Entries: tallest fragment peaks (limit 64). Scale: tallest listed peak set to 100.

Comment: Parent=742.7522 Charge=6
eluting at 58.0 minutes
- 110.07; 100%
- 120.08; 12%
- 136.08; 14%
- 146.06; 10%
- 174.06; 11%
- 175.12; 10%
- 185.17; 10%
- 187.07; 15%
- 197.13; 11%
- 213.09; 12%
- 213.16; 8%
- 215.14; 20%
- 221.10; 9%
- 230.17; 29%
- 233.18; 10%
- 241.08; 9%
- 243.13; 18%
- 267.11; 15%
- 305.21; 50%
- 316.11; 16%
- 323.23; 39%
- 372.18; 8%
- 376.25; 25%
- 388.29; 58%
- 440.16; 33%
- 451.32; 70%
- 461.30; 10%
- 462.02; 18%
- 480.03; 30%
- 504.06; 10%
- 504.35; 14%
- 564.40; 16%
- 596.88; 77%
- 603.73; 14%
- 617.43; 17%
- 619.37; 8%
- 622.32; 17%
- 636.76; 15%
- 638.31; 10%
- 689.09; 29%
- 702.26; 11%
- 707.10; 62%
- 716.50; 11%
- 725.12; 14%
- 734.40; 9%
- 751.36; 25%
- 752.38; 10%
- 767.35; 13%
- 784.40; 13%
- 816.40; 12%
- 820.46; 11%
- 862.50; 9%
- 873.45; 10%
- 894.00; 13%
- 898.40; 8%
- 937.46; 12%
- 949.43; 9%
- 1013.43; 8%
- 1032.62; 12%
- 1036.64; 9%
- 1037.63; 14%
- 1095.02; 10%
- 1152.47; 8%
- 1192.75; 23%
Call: (+304.21)-AMDEM(+15.99)N(+0.98)GK(+304.21)EIEGEEIEIVLAK(+304.21)PPDK(+304.21)K(+304.21)
Probability: 55%
Other contenders: (+304.21)-AM(+15.99)DEMN(+0.98)GK(+304.21)EIEGEEIEIVLAK(+304.21)PPDK(+304.21)K(+304.21) [30%]
From protein: Heterogeneous nuclear ribonucleoprotein R (HNRNPR, O43390)
Protein positions: 390-415
Protein's organism: Homo sapiens
Neutral mass: 4450.470 Da
Peak identities, taking the likeliest candidate:
451.32: y_1
1192.75: y_5
596.88: y_5 2+
603.73: y_8 3+
636.76: y_9 3+
376.25: b_1
622.32: b_3
751.36: b_4
898.40: b_5
1013.43: b_6
816.40: b_9 2+
937.46: b_11 2+
1095.02: b_14 2+
949.43: b_6-CH4SO
316.11: internal-EGE
372.18: internal-EIE
617.43: internal-LAK(+304.21)
619.37: internal-GK(+304.21)E
716.50: internal-VLAK(+304.21)
734.40: internal-N(+0.98)GK(+304.21)E
305.21: whole tag

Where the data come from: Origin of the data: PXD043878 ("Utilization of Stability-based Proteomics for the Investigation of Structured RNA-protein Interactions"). The sample was sourced from Homo sapiens. Sample conditions: strain: LNCaP; material: nuclear lysate. Digestion: trypsin. Acquisition: HCD on Orbitrap Exploris 480.